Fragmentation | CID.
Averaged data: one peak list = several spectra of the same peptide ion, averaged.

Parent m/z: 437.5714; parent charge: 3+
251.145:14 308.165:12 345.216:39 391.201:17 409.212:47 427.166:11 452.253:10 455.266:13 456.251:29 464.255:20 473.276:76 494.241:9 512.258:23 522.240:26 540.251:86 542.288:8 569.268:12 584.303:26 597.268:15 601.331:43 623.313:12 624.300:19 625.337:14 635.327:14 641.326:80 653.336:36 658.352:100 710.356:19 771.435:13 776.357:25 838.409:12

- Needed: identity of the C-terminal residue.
  It is arginine (R).

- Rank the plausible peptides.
  LHGTMIGQQAVR
Match probability: 98%

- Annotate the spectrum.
  b_2	251.15
b_3	308.17
y_3	345.22
b_4-H2O	391.20
b_4	409.21
int. HGTM	427.17
y_4-H2O	455.27
y_4-NH3	456.25
y_4	473.28
a_5	512.26
b_5-H2O	522.24
b_5	540.25
y_5-NH3	584.30
y_5	601.33
a_6	625.34
b_6-H2O	635.33
y_6-NH3	641.33
b_6	653.34
y_6	658.35
b_7	710.36
y_7	771.44
b_8	838.41